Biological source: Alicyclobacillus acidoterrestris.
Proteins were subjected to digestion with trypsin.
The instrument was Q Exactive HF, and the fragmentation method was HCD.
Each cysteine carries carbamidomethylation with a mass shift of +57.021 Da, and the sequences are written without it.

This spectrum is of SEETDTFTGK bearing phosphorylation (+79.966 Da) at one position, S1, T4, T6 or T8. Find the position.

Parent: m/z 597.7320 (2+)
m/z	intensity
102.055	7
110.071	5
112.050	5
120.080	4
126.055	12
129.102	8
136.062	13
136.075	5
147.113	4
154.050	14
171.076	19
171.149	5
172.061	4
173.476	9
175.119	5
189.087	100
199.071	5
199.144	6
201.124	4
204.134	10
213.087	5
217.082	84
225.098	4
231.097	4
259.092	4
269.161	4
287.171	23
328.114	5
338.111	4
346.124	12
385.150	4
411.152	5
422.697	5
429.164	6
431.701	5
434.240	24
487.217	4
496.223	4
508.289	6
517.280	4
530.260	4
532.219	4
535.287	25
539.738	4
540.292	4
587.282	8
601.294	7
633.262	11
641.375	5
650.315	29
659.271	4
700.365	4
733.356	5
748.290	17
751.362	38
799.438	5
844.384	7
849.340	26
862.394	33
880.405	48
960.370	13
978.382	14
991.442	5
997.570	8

Judged by y3 at 385.150 and y4 at 532.219, the fit is to T8 and not to T6. T8 fits y3 at 385.150, y5 at 633.262 and y6 at 748.290; the alternative, T4, fails to. Take b2 at 217.082, y6 at 748.290 and y7 at 849.340: this evidence fits T8 and not S1. Answer: T8 (SEETDTFT(ph)GK).

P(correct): 99%
Ion assignments: 189.087 is a2, 217.082 is b2, 880.405 is y8-H3PO4, 751.362 is y7-H3PO4, 650.315 is y6-H3PO4, 849.340 is y7, 535.287 is y5-H3PO4, 434.240 is y4-H3PO4, 287.171 is y3-H3PO4, 748.290 is y6, 978.382 is y8, 960.370 is y8-H2O, 346.124 is b3, 633.262 is y5, 204.134 is y2, 129.102 is y1-H2O, 102.055 is immonium E, 429.164 is b4-H2O, 213.087 is int(ET-H2O), 199.071 is b2-H2O, 328.114 is b3-H2O, 385.150 is y3, 231.097 is int(ET), 259.092 is int(EE), 147.113 is y1, 120.080 is immonium F, 532.219 is y4